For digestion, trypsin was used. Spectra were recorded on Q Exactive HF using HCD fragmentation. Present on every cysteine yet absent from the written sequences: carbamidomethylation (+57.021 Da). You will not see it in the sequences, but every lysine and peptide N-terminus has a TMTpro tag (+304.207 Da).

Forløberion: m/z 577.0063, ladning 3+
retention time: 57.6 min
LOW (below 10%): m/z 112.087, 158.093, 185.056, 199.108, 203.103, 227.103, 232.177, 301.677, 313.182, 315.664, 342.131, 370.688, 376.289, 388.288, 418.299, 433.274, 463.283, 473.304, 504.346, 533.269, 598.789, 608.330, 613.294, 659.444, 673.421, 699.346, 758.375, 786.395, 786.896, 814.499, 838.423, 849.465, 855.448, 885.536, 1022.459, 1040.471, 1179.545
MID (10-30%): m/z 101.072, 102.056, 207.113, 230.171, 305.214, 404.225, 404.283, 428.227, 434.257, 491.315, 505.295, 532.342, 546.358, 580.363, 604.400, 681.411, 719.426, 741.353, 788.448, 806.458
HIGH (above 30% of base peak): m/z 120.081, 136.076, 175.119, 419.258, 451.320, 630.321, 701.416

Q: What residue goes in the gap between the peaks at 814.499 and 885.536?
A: Observed difference: 71.037. Matching residue: alanine (A). Residue mass: 71.037.

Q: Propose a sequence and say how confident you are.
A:
1. EAPVIAYTEK (confidence 99%)

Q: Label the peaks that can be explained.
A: 136.076: imm(Y); 701.416: b4; 451.320: y1; 505.295: b2; 305.214: intact tag; 580.363: y2; 681.411: y3; 102.056: imm(E); 434.257: b1; 673.421: a4; 814.499: b5; 885.536: b6

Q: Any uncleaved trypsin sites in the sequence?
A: None.

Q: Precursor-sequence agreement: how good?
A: Compared with the calculated m/z (577.0058), the error amounts to +0.9 ppm.